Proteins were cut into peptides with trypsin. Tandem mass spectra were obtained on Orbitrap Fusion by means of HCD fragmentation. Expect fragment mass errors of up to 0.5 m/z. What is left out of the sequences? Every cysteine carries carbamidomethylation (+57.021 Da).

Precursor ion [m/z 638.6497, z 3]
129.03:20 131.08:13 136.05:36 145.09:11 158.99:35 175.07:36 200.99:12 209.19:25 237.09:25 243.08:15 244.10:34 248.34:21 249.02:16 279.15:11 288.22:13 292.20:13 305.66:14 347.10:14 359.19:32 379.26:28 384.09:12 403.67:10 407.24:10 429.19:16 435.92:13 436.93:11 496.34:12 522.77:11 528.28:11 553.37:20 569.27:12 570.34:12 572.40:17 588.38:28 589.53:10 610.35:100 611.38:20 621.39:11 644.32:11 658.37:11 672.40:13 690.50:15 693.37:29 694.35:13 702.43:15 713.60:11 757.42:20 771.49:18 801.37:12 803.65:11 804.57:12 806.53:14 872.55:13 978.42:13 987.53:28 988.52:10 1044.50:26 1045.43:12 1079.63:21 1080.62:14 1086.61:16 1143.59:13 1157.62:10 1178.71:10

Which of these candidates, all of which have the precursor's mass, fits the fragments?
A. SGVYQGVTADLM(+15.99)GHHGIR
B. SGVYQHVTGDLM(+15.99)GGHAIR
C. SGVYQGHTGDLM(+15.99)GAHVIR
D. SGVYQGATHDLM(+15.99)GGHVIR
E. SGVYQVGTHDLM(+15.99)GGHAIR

The answer is SGVYQHVTGDLM(+15.99)GGHAIR, option B.

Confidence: 99%
Marked peaks:
* 610.35 = y6
* 175.07 = y1
* 136.05 = Y immonium
* 244.10 = b3
* 359.19 = y3
* 379.26 = a4 or y7 2+
* 1044.50 = b10
* 553.37 = y5
* 757.42 = y7
* 611.38 = y6 13C
* 771.49 = b7
* 572.40 = y11 2+
* 690.50 = y13 2+
* 305.66 = y6 2+
* 872.55 = b8
* 288.22 = y2
* 1143.59 = y11
* 672.40 = b6 or b13-H2O 2+
* 435.92 = y8 2+
* 496.34 = y4
* 1045.43 = b10 13C
* 570.34 = b11-H2O 2+
* 145.09 = b2
* 522.77 = b10 2+
* 1157.62 = b11
* 407.24 = b4